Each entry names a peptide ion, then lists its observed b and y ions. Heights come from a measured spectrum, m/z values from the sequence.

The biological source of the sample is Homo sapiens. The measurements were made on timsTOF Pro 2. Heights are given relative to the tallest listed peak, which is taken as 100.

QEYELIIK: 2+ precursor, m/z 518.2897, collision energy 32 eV
258.108 33 b2
260.197 38 y2
373.281 64 y3
486.365 42 y4
550.214 37 b4
615.408 82 y5
663.298 20 b5
778.471 80 y6
907.513 100 y7

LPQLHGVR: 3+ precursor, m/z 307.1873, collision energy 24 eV
274.187 48 y2
331.209 49 y3
355.209 58 y6++
468.268 100 y4
581.352 64 y5
709.410 83 y6

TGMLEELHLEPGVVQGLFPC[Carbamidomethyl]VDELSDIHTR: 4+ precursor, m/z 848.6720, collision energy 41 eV
290.117 84 b3
532.244 60 b5
577.282 100 b10++
654.319 46 b12++
721.341 62 y12++
728.369 50 y6
774.370 56 b7
794.875 74 y13++
841.453 48 y7
851.417 55 y14++
879.928 67 y15++
902.469 42 b17++
993.491 68 y17++
1024.513 8 b9
1071.536 24 y19++
1153.556 50 b10
1184.591 32 y10
1250.609 22 b11
1307.630 54 b12
1344.621 35 y11
1406.698 35 b13
1441.674 30 y12

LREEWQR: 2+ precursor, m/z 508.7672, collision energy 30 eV
489.257 100 y3
528.278 63 b4
618.299 68 y4
714.357 61 b5
747.342 50 y5
842.416 90 b6

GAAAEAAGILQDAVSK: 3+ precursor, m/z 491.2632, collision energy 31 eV
260.142 43 y5++
333.213 31 y3
400.183 53 b5
404.250 100 y4
471.220 69 b6
519.277 44 y5
542.257 60 b7
599.278 65 b8
647.336 46 y6
672.362 7 y14++
712.362 53 b9
760.420 69 y7
930.525 34 y9
1001.563 32 y10

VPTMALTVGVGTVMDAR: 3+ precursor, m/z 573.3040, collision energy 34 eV
246.156 37 y2
361.183 61 y3
492.223 33 y4
500.254 44 b5
553.287 24 y11++
591.292 34 y5
613.338 42 b6
692.340 41 y6
714.385 76 b7
749.361 100 y7
848.429 37 y8
870.475 24 b9
905.451 21 y9
969.544 31 b10
1004.519 13 y10
1105.567 5 y11

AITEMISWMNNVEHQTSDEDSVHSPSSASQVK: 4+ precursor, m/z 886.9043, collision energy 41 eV
415.219 19 b4
514.262 46 y10++
546.259 24 b5
659.343 18 b6
729.347 44 y14++
746.375 21 b7
803.426 14 y8
890.458 17 y9
932.455 20 b8
1013.459 39 y19++
1044.462 100 b18++
1177.538 18 b10
1307.078 40 y24++
1328.644 3 y13

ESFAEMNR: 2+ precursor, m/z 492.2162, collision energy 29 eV
420.202 69 y3
549.245 100 y4
620.282 61 y5
767.350 42 y6
854.383 31 y7

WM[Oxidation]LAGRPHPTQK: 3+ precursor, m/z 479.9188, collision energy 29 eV
334.122 88 b2
376.219 56 y3
473.272 65 y4
552.817 100 y10++
626.335 80 y11++
707.383 79 y6
965.477 91 b8
991.543 9 y9

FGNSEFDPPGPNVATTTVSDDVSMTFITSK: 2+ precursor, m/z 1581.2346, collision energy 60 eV
335.193 40 y3
448.277 76 y4
595.345 66 y5
682.283 38 b6
696.393 100 y6
797.310 93 b7
894.363 19 b8
914.465 56 y8
991.416 85 b9
1013.534 74 y9
1048.437 61 b10
1243.588 9 y11
1330.620 45 y12
1358.601 33 b13
1530.686 32 b15

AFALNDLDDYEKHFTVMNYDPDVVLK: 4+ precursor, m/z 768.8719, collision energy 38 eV
219.113 41 b2
260.197 31 y2
290.150 49 b3
359.265 22 y3
458.334 35 y4
573.361 46 y5
632.304 31 b6
670.413 100 y6
697.355 16 y12++
698.325 35 b12++
745.388 8 b7
766.854 32 b13++
785.440 35 y7
948.504 30 y8
1005.967 48 b17++
1049.519 25 y17++
1062.547 25 y9
1062.988 24 b18++
1107.033 40 y18++
1144.520 20 b19++
1164.546 11 y19++
1193.587 28 y10
1202.034 27 b20++
1221.088 23 y20++
1292.656 24 y11
1335.623 32 y22++
1393.703 13 y12

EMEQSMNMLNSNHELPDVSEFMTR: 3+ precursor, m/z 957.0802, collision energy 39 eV
518.192 57 b4
541.253 69 y9++
730.846 57 y12++
850.307 10 b7
869.419 100 y7
944.947 76 y16++
1067.488 63 y18++
1081.498 40 y9
1133.008 49 y19++
1176.525 79 y20++
1305.075 56 y22++